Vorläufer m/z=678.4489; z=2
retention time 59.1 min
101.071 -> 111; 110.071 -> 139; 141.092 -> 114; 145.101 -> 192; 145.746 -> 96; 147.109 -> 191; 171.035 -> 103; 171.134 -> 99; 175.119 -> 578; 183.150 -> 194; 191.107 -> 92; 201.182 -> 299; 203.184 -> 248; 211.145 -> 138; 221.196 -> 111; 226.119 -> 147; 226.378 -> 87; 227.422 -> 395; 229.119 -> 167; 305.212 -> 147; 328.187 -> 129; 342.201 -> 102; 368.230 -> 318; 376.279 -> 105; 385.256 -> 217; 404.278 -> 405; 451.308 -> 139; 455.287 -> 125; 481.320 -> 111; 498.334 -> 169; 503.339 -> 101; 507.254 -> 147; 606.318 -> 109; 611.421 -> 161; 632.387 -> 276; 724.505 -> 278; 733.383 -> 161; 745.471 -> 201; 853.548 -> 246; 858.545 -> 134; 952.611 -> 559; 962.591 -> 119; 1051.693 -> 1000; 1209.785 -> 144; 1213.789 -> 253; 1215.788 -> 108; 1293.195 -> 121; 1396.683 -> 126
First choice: [+304.2054]-VVELLLPIR
ID confidence: 99%
PTMs: an iTRAQ 8-plex tag on the N-terminus
Theoretical neutral mass: 1354.8855 Da
Backbone bonds with an ion: 7 of 8
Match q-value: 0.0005
Neutral mass: 1354.883 Da
Residues whose order the peaks leave open: P7-I8
Interpreted peaks: 175.119 = y1; 305.212 = cleaved tag; 342.201 = internal VEL; 368.230 = y3-NH3; 376.279 = a1; 385.256 = y3; 404.278 = b1; 498.334 = y4; 503.339 = b2; 611.421 = y5; 632.387 = b3; 724.505 = y6; 745.471 = b4; 853.548 = y7; 858.545 = b5; 952.611 = y8

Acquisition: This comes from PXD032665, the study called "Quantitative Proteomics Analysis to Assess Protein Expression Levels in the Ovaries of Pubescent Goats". The specimen is from Capra hircus. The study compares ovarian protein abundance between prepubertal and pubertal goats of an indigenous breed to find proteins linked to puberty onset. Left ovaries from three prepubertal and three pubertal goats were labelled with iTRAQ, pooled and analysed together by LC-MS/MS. Sample conditions: strain: Anhui white goat; material: ovary; itraq mix: prepubertal and pubertal ovaries. Digestion enzyme: trypsin. Instrument: Q Exactive HF.